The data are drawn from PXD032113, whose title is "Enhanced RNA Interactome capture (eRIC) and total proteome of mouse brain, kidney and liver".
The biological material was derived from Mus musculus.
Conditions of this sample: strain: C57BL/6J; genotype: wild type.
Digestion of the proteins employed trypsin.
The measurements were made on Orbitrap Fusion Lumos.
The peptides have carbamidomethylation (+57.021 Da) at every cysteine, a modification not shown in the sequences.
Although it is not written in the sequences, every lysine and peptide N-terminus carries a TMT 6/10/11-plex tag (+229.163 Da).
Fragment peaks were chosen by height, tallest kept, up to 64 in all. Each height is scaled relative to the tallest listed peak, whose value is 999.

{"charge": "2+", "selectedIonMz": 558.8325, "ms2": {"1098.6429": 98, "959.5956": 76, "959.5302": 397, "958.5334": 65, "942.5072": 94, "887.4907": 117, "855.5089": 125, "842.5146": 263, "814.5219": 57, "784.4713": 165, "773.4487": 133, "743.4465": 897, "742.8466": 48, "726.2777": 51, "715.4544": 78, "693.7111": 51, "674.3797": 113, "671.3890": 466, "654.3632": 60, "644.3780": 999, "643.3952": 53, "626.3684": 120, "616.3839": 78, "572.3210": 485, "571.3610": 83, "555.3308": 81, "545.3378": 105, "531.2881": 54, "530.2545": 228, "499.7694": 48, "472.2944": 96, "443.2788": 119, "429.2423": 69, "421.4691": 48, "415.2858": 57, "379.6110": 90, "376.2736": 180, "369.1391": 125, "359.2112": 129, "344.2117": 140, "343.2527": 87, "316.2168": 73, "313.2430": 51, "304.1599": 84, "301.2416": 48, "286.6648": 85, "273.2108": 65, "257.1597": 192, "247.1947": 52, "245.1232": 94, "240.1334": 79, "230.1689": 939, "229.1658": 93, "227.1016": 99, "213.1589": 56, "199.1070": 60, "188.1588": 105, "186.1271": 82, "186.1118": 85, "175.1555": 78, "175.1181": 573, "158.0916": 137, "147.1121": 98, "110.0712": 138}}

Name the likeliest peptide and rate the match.
NVEVLASR
Confidence: 99%

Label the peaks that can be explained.
230.1689  tag ion
175.1181  y1
572.3210  b3
671.3890  b4
784.4713  b5
344.2117  b1
158.0916  y1-NH3
773.4487  y7
855.5089  b6
443.2788  b2
674.3797  y6
545.3378  y5
245.1232  y2-NH3
316.2168  a1
429.2423  y4-NH3
654.3632  b4-NH3
415.2858  a2
643.3952  a4

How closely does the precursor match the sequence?
Theoretical m/z 558.8324; mass error +0.3 ppm.

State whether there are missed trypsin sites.
Missed sites: 0.